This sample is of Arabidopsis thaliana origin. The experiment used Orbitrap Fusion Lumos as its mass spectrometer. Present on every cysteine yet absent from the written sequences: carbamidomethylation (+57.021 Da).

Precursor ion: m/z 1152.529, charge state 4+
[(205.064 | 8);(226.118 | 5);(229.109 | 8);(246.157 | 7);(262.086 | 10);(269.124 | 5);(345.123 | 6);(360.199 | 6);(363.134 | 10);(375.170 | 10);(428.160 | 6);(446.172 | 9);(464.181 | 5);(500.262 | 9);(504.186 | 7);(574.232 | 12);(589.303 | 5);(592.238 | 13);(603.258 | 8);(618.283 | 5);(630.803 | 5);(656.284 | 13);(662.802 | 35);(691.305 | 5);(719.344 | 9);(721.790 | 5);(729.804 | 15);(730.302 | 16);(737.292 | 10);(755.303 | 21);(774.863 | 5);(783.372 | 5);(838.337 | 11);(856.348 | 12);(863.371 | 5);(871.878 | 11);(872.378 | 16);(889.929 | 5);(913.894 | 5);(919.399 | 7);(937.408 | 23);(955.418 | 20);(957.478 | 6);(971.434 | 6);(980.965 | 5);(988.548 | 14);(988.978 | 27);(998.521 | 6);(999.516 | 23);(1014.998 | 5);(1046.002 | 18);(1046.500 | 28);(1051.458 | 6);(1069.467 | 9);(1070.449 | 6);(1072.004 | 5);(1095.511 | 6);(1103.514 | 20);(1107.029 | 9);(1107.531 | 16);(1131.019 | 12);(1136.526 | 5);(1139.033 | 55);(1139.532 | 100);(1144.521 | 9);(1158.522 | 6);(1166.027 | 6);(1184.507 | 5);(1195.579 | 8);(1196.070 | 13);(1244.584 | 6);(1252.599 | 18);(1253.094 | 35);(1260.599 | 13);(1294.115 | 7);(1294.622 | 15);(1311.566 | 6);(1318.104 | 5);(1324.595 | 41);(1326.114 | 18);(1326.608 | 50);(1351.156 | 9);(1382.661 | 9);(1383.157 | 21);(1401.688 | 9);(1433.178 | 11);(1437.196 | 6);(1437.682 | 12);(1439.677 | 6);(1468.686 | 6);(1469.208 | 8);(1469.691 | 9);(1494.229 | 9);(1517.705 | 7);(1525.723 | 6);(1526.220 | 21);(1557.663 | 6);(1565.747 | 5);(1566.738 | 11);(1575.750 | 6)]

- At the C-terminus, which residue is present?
  Arginine (R)

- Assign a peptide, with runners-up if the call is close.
  1. M[Oxidation]GGTTQYTVNNQM[Oxidation]VNATLM[Oxidation]NIADNPTNVQLPGM[Oxidation]YNKEENAR, confident, 99%

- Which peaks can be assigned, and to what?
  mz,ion
205.06,b2
246.16,y2
262.09,b3
345.12,b4-H2O
360.20,y3
363.13,b4
375.17,int. QM[Oxidation]V
446.17,b5-H2O
464.18,b5
504.19,int. NNQM[Oxidation]
574.23,b6-H2O
592.24,b6
618.28,y5
630.80,y11-CH4SO^2
662.80,y11^2
691.31,b7-CH4SO
719.34,y12^2
737.29,b7-H2O
755.30,b7
774.86,y13-NH3^2
783.37,y13^2
838.34,b8-H2O
856.35,b8
889.93,y15^2
937.41,b9-H2O
955.42,b9
988.98,y17^2
1046.00,y18^2
1046.50,y18^2 iso1
1051.46,b10-H2O
1069.47,b10
1103.51,y19^2
1107.03,y20-CH4SO^2
1107.53,y20-CH4SO^2 iso1
1136.53,p-CH4SO^4
1139.03,y20^2
1139.53,y20^2 iso1
1195.58,y21^2
1196.07,y21^2 iso1
1252.60,y22^2
1253.09,y22^2 iso1
1260.60,y11-CH4SO
1294.12,y23-CH4SO^2
1294.62,y23-CH4SO^2 iso1
1311.57,b12
1324.60,y11
1326.11,y23^2
1326.61,y23^2 iso1
1382.66,y24^2
1383.16,y24^2 iso1
1433.18,y25^2
1437.68,y12
1468.69,y26^2
1469.21,y26^2 iso1
1469.69,y26^2 iso2
1525.72,y27^2
1526.22,y27^2 iso1
1557.66,b14
1565.75,y13
1566.74,y28-NH3^2

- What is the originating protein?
  Ribulose bisphosphate carboxylase/oxygenase activase, chloroplastic (RCA, P10896), residues 237 to 277.

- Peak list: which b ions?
  b2, b3, b4, b5, b6, b7, b8, b9, b10, b12 and b14.

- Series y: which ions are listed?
  y2, y3, y5, y11, y12, y13, y15, y17, y18, y19, y20, y21, y22, y23, y24, y25, y26 and y27.